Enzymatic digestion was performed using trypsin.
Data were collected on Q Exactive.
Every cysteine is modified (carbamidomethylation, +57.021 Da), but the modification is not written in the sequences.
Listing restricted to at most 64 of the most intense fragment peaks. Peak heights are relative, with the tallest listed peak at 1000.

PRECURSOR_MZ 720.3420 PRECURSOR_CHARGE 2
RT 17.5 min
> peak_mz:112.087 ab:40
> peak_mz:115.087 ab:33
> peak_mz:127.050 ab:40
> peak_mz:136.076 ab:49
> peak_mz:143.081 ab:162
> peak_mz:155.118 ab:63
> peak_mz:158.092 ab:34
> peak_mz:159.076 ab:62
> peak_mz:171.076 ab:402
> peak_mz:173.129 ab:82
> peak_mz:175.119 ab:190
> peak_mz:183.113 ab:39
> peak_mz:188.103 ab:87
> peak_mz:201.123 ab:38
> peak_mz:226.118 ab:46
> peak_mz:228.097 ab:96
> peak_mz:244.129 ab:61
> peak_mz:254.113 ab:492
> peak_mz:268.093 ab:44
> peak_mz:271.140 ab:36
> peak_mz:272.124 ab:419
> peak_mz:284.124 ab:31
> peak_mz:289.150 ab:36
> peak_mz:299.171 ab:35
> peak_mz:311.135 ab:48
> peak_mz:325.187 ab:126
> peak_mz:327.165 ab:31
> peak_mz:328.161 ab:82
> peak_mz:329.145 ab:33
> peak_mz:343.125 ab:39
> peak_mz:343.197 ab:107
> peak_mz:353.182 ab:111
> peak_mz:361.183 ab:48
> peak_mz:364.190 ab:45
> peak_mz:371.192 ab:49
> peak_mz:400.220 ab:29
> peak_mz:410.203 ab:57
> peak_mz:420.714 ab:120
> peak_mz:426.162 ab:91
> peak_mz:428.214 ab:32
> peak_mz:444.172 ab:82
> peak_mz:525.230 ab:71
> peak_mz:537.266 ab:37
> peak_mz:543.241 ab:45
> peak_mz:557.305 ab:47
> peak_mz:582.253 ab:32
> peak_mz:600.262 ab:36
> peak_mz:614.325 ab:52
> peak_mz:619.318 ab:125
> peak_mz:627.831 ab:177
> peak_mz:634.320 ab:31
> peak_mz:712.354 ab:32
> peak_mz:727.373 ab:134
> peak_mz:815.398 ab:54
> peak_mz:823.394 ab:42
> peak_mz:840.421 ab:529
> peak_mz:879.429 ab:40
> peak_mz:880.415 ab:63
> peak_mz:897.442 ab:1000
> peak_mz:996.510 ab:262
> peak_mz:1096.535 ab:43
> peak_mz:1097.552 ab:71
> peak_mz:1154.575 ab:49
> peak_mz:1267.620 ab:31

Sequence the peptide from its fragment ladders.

Precursor record: m/z 720.3420 | charge 2+ | neutral mass 1438.669 Da.

y ions read from the C-terminal end; the starting point is water plus a proton (19.018):
y1 175.119: +156.101 = R
y ion 361.183: +186.064 = a gap that could be W, or A + D, or E + G
y ion 557.305: +196.122 = a gap that could be P + V
y ion 614.325: +57.020 = G
y ion 727.373: +113.048 = P(+15.99)
y ion 840.421: +113.048 = P(+15.99)
y ion 897.442: +57.021 = G
y ion 996.510: +99.068 = V
y ion 1097.552: +101.042 = T
y ion 1154.575: +57.023 = G
y ion 1267.620: +113.045 = P(+15.99)
Interval from the last y ion to the full peptide (MH+): 172.06 = a gap that could be D + G

b series, N-terminal residue first, counted from a proton (1.007):
b ion 343.125: +342.118 = a gap, left open
b ion 444.172: +101.047 = T
b ion 543.241: +99.069 = V
b ion 600.262: +57.021 = G

Partial sequence: [172.06 Da]P[+15.9949]GTVGP[+15.9949]P[+15.9949]G[196.122 Da][186.064 Da]R.

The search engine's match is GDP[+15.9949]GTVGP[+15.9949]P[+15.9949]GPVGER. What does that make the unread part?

Gap 172.06 -> GD (172.048)
Gap 196.122 -> PV (196.121)
Gap 186.064 -> GE (186.064)
The peptide's calculated mass is 1438.669 Da.

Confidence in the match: 0.90
Fragment ions:
* 112.09 = immonium R-NH3
* 143.08 = internal P[+15.9949]G-CO
* 158.09 = y1-NH3
* 159.08 = internal GT
* 171.08 = internal P[+15.9949]G
* 173.13 = internal TV-CO
* 175.12 = y1
* 183.11 = internal TV-H2O
* 201.12 = internal TV
* 254.11 = internal P[+15.9949]GT-H2O
* 268.09 = b3-H2O
* 272.12 = internal P[+15.9949]GT
* 284.12 = internal GP[+15.9949]P[+15.9949]
* 343.13 = b4
* 361.18 = y3
* 364.19 = y7^2
* 371.19 = internal P[+15.9949]GTV
* 420.71 = y8^2
* 426.16 = b5-H2O
* 428.21 = internal P[+15.9949]GTVG
* 444.17 = b5
* 525.23 = b6-H2O
* 537.27 = internal P[+15.9949]P[+15.9949]GPVG
* 543.24 = b6
* 557.31 = y5
* 582.25 = b7-H2O
* 600.26 = b7
* 614.33 = y6
* 634.32 = y13^2
* 727.37 = y7
* 823.39 = y8-NH3
* 840.42 = y8
* 879.43 = y9-H2O
* 880.42 = y9-NH3
* 897.44 = y9
* 996.51 = y10
* 1097.55 = y11
* 1154.58 = y12
* 1267.62 = y13